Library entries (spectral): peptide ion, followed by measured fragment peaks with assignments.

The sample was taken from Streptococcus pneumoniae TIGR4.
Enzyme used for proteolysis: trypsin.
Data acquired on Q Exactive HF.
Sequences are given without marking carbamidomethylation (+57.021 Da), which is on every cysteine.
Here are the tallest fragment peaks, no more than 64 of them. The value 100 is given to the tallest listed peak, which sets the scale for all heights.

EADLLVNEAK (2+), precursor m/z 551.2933
```
674.370 : 8
673.391 : 37 <y6>
622.410 : 7
561.299 : 8
560.306 : 58 <y5>
461.233 : 30 <y4>
411.182 : 17 <b4-H2O>
383.191 : 21
343.164 : 10
329.185 : 8 <y3-H2O>
316.111 : 11 <b3>
315.129 : 14 <int. NEA>
298.103 : 26 <b3-H2O>
244.091 : 13 <int. NE>
239.096 : 10
229.120 : 10
220.372 : 11
218.149 : 22 <y2>
213.155 : 8
201.123 : 26 <y2-NH3>
185.164 : 7
183.076 : 20 <b2-H2O>
173.092 : 29 <a2>
155.081 : 26
152.725 : 7
147.112 : 24 <y1>
133.085 : 7
130.085 : 8 <y1-NH3>
129.102 : 21 <y1-H2O>
102.055 : 16 <a1>
88.040 : 9 <immonium D>
86.097 : 100 <immonium L/I>
84.070 : 22
```
P(correct): 99%